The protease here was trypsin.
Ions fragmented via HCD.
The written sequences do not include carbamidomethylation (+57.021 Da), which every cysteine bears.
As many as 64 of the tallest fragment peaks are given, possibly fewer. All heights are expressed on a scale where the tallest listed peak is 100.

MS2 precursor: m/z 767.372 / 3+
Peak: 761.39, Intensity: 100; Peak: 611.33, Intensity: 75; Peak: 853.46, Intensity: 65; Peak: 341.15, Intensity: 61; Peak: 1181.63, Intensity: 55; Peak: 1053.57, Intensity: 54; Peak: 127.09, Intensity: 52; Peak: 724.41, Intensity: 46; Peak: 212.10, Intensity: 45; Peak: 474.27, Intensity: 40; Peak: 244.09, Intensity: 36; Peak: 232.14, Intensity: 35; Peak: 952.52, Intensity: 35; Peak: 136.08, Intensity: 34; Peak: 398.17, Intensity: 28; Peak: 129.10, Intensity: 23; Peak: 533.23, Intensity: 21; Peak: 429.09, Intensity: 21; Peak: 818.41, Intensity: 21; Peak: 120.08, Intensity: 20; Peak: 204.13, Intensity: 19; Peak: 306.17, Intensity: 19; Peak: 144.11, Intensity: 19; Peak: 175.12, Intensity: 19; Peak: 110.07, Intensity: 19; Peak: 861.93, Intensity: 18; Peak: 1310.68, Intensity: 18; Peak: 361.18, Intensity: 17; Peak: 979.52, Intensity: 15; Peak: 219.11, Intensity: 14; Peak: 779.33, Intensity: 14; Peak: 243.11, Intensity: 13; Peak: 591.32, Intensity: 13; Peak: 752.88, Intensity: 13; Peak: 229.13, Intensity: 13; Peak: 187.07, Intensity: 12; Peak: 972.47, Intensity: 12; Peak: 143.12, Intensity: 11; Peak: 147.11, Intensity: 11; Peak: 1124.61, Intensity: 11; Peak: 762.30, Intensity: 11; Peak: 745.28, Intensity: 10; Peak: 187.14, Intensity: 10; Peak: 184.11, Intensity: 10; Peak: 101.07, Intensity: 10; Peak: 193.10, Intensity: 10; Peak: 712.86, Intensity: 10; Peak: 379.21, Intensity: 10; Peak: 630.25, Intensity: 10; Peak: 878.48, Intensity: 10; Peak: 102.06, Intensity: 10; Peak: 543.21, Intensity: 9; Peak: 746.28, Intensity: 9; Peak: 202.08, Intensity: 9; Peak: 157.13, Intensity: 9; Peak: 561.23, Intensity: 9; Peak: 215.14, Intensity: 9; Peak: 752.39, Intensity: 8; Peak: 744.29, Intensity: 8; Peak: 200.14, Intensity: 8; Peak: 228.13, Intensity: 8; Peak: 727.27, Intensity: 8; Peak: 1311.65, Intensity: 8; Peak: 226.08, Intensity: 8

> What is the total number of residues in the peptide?
The peptide has 21 residues.

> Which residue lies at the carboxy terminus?
R, that is, arginine.

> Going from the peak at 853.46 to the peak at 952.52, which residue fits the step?
The distance between the peaks is 99.06, which fits the residue mass of valine (V), 99.07.

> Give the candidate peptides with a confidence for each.
(+43.01)-KGEGYSNPNEGATVEIHLEGR
Est. probability: 0.99
Close rivals: none in contention

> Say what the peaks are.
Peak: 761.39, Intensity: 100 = y14 2+; Peak: 611.33, Intensity: 75 = y5; Peak: 853.46, Intensity: 65 = y7; Peak: 341.15, Intensity: 61 = b3-NH3; Peak: 1181.63, Intensity: 55 = y11; Peak: 1053.57, Intensity: 54 = y9; Peak: 127.09, Intensity: 52 = ?; Peak: 724.41, Intensity: 46 = y6; Peak: 212.10, Intensity: 45 = b2-NH3; Peak: 474.27, Intensity: 40 = y4; Peak: 244.09, Intensity: 36 = internal NE; Peak: 232.14, Intensity: 35 = y2; Peak: 952.52, Intensity: 35 = y8; Peak: 136.08, Intensity: 34 = imm. Y; Peak: 398.17, Intensity: 28 = b4-NH3; Peak: 129.10, Intensity: 23 = ?; Peak: 533.23, Intensity: 21 = ?; Peak: 429.09, Intensity: 21 = ?; Peak: 818.41, Intensity: 21 = y15 2+; Peak: 120.08, Intensity: 20 = ?; Peak: 204.13, Intensity: 19 = ?; Peak: 306.17, Intensity: 19 = y5 2+; Peak: 144.11, Intensity: 19 = a1; Peak: 175.12, Intensity: 19 = y1; Peak: 110.07, Intensity: 19 = imm. H; Peak: 861.93, Intensity: 18 = y16 2+; Peak: 1310.68, Intensity: 18 = y12; Peak: 361.18, Intensity: 17 = y3; Peak: 979.52, Intensity: 15 = ?; Peak: 219.11, Intensity: 14 = ?; Peak: 779.33, Intensity: 14 = b7; Peak: 243.11, Intensity: 13 = ?; Peak: 591.32, Intensity: 13 = y11 2+; Peak: 752.88, Intensity: 13 = y14-NH3 2+; Peak: 229.13, Intensity: 13 = b2; Peak: 187.07, Intensity: 12 = internal GE; Peak: 972.47, Intensity: 12 = ?; Peak: 143.12, Intensity: 11 = ?; Peak: 147.11, Intensity: 11 = ?; Peak: 1124.61, Intensity: 11 = y10; Peak: 762.30, Intensity: 11 = b7-NH3; Peak: 745.28, Intensity: 10 = ?; Peak: 187.14, Intensity: 10 = ?; Peak: 184.11, Intensity: 10 = ?; Peak: 101.07, Intensity: 10 = ?; Peak: 193.10, Intensity: 10 = ?; Peak: 712.86, Intensity: 10 = y13 2+; Peak: 379.21, Intensity: 10 = ?; Peak: 630.25, Intensity: 10 = ?; Peak: 878.48, Intensity: 10 = ?; Peak: 102.06, Intensity: 10 = imm. E; Peak: 543.21, Intensity: 9 = ?; Peak: 746.28, Intensity: 9 = ?; Peak: 202.08, Intensity: 9 = internal SN; Peak: 157.13, Intensity: 9 = ?; Peak: 561.23, Intensity: 9 = b5-NH3; Peak: 215.14, Intensity: 9 = ?; Peak: 752.39, Intensity: 8 = y14-H2O 2+; Peak: 744.29, Intensity: 8 = ?; Peak: 200.14, Intensity: 8 = ?; Peak: 228.13, Intensity: 8 = ?; Peak: 727.27, Intensity: 8 = ?; Peak: 1311.65, Intensity: 8 = ?; Peak: 226.08, Intensity: 8 = internal NE-H2O

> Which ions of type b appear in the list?
b2 and b7.

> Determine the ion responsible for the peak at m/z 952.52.
What appears at m/z 952.52 is y8, namely the last 8 residues (VEIHLEGR), charge 1+.

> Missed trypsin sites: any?
1, namely after K1.